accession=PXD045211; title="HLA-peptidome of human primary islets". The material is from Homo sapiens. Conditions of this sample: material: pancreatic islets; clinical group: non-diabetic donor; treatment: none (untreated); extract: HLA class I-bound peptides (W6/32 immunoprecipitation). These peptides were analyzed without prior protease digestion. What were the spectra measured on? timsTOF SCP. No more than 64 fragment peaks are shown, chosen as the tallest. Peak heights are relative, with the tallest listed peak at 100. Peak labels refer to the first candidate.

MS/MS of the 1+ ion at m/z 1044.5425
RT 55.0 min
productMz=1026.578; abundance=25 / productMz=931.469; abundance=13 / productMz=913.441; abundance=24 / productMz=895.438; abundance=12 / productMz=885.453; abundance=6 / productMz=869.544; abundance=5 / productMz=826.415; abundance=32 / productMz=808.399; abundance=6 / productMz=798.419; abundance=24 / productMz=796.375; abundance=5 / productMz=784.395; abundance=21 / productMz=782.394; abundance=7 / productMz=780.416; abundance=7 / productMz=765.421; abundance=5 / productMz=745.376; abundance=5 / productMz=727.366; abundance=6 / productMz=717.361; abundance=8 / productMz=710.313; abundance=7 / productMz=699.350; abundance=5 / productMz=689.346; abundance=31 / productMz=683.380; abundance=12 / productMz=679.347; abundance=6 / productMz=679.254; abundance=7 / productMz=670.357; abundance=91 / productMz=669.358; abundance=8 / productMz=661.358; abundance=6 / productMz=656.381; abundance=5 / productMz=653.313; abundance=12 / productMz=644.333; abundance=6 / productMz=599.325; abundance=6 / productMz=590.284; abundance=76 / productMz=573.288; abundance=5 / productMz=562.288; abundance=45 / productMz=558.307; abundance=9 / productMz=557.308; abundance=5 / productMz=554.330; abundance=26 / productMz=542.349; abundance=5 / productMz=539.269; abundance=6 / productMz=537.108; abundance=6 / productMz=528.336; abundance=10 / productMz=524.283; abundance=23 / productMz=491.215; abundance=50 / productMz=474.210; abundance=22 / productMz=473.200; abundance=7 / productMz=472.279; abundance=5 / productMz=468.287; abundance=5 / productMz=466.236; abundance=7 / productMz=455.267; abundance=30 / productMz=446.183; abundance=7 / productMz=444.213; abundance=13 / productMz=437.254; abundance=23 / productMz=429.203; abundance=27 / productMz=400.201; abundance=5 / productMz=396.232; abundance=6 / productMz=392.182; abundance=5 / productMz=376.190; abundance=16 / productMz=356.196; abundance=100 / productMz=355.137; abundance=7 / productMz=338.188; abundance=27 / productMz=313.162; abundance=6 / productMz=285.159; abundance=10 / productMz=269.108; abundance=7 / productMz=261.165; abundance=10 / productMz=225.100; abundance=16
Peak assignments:
356.196  y(3)
455.267  y(4)
554.330  y(5)
669.358  y(6)
784.395  y(7)
261.165  b(2)
376.190  b(3)
491.215  b(4)
590.284  b(5)
689.346  b(6)
826.415  b(7)
913.441  b(8)
338.188  y(3)-H2O
437.254  y(4)-H2O
473.200  b(4)-H2O
808.399  b(7)-H2O
895.438  b(8)-H2O
562.288  a(5)
661.358  a(6)
798.419  a(7)
885.453  a(8)
225.100  internal HS
429.203  internal DDVV
Possible peptides:
  FLDDVVHSL [99%]
Modifications: none
Precursor error: +6.2 ppm
Intensity explained: 60%
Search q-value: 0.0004
Source protein: Probable JmjC domain-containing histone demethylation protein 2C (JMJD1C, Q15652)
Taxon: Homo sapiens
Measured neutral mass: 1043.535 Da
Residues whose order the peaks leave open: F1-L2